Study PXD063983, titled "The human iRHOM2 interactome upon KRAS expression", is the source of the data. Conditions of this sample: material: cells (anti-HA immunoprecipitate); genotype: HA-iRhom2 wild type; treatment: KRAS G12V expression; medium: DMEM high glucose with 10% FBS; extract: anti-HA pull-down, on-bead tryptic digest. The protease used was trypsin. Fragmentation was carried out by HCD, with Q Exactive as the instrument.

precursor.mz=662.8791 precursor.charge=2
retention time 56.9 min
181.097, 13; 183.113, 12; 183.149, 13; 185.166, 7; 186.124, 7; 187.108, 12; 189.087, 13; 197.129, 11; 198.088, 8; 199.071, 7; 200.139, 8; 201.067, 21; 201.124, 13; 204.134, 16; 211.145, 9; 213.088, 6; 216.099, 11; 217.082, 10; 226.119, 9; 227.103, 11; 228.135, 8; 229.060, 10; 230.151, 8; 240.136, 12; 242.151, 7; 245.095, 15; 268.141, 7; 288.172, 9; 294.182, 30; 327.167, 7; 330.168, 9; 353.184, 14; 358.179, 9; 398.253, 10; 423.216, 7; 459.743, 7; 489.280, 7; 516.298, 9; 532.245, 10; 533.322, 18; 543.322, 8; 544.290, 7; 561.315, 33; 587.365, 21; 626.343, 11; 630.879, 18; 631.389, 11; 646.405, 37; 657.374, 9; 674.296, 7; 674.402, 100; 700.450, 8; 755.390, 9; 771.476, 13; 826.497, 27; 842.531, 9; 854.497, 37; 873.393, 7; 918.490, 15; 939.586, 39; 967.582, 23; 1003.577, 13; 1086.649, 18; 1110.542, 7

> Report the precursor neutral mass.
M = (m/z − 1.00728) × 2 = 1323.744 Da.

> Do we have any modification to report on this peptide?
Yes, the following: oxidation on M7.

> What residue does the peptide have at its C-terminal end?
That is lysine (K).

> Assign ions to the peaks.
268.14 b2-NH3, 294.18 y2, 358.18 internal-LPM(+15.99), 398.25 b3, 459.74 b7++, 516.30 b8++, 533.32 a4, 544.29 b4-NH3, 561.32 b4, 630.88 parent-CH4SO++, 646.41 a5, 657.37 b5-NH3, 674.40 b5, 918.49 b7, 967.58 b8-CH4SO

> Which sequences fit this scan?
1. RQLYLPM(+15.99)LFK [0.95]

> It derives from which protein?
Exportin-1 (XPO1, O14980), residues 406 to 415.